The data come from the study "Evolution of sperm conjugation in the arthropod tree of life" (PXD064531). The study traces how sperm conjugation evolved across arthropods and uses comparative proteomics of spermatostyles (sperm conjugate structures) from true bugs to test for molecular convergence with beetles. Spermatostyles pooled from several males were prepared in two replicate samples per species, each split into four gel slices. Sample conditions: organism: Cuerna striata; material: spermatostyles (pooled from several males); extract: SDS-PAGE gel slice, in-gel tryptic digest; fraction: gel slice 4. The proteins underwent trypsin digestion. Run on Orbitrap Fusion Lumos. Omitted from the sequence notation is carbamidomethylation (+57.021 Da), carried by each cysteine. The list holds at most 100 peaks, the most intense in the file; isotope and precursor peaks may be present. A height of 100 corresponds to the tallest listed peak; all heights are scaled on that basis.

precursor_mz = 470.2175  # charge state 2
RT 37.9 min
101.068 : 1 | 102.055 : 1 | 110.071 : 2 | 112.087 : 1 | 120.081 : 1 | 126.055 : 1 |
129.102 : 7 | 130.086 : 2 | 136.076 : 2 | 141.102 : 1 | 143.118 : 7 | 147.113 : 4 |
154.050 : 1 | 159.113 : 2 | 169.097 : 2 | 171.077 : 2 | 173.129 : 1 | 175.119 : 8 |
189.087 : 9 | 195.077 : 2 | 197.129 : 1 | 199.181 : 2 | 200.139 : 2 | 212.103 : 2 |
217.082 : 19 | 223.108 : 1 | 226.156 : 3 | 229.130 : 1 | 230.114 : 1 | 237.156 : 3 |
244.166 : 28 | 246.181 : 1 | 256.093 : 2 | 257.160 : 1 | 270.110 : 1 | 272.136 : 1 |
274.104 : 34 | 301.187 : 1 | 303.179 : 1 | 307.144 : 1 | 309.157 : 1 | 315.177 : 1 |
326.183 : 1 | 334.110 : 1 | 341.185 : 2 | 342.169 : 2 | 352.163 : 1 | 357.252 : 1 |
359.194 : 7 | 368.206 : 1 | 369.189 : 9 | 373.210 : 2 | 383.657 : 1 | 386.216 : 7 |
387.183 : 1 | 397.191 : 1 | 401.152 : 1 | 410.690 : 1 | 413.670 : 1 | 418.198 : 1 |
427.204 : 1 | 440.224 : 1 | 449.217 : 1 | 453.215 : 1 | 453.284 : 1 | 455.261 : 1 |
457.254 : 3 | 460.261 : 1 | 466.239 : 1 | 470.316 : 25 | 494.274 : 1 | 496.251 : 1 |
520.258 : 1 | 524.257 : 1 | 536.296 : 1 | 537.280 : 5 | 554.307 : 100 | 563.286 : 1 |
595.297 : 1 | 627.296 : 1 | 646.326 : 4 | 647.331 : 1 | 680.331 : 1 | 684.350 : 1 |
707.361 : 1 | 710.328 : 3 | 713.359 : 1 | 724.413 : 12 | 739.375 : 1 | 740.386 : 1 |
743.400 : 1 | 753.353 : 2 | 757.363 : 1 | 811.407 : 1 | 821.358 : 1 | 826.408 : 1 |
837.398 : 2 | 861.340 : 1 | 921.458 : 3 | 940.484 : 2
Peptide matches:
* TQDAM(ox)MVK (0.55)
* TQDAMM(ox)VK (0.35)
The site of the modification is ambiguous.
Assignments, taking the likeliest candidate: 147.113 [y1]; 246.181 [y2]; 524.257 [y4]; 595.297 [y5]; 710.328 [y6]; 230.114 [b2]; 129.102 [y1-H2O]; 130.086 [y1-NH3]; 460.261 [y4-CH4SO]; 646.326 [y6-CH4SO]; 821.358 [y7-NH3]; 410.690 [y7-H2O²⁺]; 212.103 [b2-H2O]; 647.331 [y6-CH4SO iso1]
Probable co-eluting peptide: SEGIPAPNR/2 at m/z 470.75, with 175.119 [y1]; 217.082 [b2]; 274.104 [b3]; 386.216 [y3]; 457.254 [y4]; 554.307 [y5]; 724.413 [y7]